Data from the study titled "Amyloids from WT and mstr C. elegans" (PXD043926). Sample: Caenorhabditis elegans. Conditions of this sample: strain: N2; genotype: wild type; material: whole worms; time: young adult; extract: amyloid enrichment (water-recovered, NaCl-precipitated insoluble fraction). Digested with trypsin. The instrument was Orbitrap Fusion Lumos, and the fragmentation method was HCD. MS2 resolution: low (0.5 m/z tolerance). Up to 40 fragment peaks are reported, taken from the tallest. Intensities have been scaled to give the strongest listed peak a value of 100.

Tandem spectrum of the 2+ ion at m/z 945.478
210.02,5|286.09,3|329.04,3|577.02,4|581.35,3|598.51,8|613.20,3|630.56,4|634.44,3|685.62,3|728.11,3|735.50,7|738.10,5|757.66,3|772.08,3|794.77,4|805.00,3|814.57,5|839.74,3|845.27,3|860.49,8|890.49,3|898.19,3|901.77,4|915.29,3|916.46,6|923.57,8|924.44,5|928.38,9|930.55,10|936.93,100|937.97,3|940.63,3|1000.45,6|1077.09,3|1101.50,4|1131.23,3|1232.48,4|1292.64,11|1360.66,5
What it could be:
* RQLAESESVTMQNLQR - firm, 99%
Molecular formula: C76H132N26O28S
Monoisotopic mass: 1888.9425 Da
Backbone bonds with an ion: 6 of 15
Order not fixed by the main ion series: R1-E5, S6-E7, S8-V9, N13-R16
Fragment assignments:
936.93: prec-H2O++
1292.64: y11
598.51: b5
1000.45: b9
1360.66: b12
814.57: b7
1232.48: b11
1101.50: b10
286.09: y2-NH3
890.49: y7
581.35: b5-NH3